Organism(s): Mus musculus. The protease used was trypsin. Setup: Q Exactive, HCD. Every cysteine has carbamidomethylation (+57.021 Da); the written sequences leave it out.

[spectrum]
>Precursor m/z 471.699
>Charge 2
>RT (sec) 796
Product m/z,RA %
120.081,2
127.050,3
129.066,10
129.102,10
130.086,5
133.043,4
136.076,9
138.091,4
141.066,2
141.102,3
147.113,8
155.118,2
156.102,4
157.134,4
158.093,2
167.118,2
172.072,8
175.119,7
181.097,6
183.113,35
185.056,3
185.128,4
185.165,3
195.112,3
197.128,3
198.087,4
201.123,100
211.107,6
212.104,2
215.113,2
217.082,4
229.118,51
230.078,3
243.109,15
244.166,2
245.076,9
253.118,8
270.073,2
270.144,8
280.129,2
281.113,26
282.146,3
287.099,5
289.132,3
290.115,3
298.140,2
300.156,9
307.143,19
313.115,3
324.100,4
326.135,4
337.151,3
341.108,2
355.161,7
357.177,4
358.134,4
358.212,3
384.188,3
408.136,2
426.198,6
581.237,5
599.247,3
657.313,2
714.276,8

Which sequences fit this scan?
* EVDEYCK: 95%

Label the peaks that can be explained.
| m/z | ion |
|---|---|
| 201.123 | a2 |
| 229.118 | b2 |
| 307.143 | y2 |
| 129.102 | y1-H2O |
| 136.076 | imm Y |
| 245.076 | int DE |
| 714.276 | y5 |
| 147.113 | y1 |
| 211.107 | b2-H2O |
| 130.086 | y1-NH3 |
| 581.237 | y4-H2O |
| 324.100 | int YC |
| 133.043 | imm C(cam) |
| 217.082 | int DE-CO |
| 326.135 | b3-H2O |
| 289.132 | y2-H2O |
| 599.247 | y4 |
| 290.115 | y2-NH3 |

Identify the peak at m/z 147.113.
Ion y1 is the peak at m/z 147.113: the last residue (K), charge 1+.